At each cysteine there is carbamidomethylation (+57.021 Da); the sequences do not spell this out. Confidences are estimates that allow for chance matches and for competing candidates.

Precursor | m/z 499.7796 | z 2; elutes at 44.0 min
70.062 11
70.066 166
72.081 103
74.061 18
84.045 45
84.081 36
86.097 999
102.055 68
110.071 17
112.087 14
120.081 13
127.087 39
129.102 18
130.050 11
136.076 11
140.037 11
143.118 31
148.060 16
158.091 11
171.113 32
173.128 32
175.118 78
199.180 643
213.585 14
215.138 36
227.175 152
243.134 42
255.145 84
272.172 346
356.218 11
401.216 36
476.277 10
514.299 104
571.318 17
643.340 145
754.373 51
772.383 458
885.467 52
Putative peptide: LIEELEPR
Confidence in the match: 0.99
Formula: C44H75N11O15
Share of listed intensity explained: 89%
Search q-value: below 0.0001
Peak identities: y1 175.12, y2 272.17, y3 401.22, y4 514.30, y5 643.34, y6 772.38, y7 885.47, b2 227.18, b3 356.22, y1-NH3 158.09, y2-NH3 255.15, y6-H2O 754.37, a2 199.18, int. IE-CO 215.14, int. IE 243.13, P immonium 70.07, E-H2O immonium 84.05, L/I immonium 86.10, E immonium 102.06, R-NH3 immonium 112.09

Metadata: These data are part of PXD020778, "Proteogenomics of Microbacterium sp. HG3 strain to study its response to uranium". The sample derives from Microbacterium sp. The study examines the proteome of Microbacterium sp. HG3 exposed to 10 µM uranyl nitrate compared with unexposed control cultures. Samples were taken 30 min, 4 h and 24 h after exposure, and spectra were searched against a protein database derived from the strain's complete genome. Experimental condition: strain: HG3. The proteins were cleaved with trypsin. The mass spectrometer used for acquisition was Q Exactive HF.